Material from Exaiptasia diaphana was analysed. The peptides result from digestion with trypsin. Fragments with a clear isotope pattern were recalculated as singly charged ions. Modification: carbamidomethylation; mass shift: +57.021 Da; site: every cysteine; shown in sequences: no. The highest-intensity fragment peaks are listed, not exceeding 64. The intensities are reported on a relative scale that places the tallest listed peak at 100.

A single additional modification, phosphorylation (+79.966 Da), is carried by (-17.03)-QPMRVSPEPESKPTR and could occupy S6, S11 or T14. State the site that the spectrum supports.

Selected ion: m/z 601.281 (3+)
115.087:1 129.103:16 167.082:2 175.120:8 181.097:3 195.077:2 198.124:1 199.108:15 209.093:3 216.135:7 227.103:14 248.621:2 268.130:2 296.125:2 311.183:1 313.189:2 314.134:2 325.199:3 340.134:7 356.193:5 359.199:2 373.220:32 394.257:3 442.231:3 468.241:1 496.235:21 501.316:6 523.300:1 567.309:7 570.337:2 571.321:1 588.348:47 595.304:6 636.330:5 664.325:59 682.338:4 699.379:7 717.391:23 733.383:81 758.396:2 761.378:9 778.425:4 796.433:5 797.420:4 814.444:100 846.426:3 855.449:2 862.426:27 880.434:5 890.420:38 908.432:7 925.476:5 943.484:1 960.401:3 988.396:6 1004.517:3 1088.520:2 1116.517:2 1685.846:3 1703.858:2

It is on S6, making the peptide (-17.03)-QPMRVS(+79.97)PEPESKPTR. y5 at 588.348, y6 at 717.391 and y7 at 814.444: consistent with S6, not with S11. The observation of y3 at 373.220, y5 at 588.348 and y7 at 814.444 is consistent with S6 and inconsistent with T14.

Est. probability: 0.99
Assignments: 175.120 [y1], 373.220 [y3], 501.316 [y4], 588.348 [y5], 717.391 [y6], 359.199 [y6++], 814.444 [y7], 943.484 [y8], 209.093 [b2], 340.134 [b3], 496.235 [b4], 248.621 [b4++], 595.304 [b5], 988.396 [b8], 356.193 [y3-NH3], 570.337 [y5-H2O], 571.321 [y5-NH3], 699.379 [y6-H2O], 796.433 [y7-H2O], 797.420 [y7-NH3], 925.476 [y8-H2O], 664.325 [b6-H3PO4], 761.378 [b7-H3PO4], 890.420 [b8-H3PO4], 1116.517 [b10-H3PO4], 181.097 [a2], 468.241 [a4], 567.309 [a5], 960.401 [a8], 198.124 [internal SK-H2O], 199.108 [internal PT], 216.135 [internal SK], 227.103 [internal PE], 296.125 [internal PES-H2O], 313.189 [internal SKP], 314.134 [internal PES], 442.231 [internal PESK]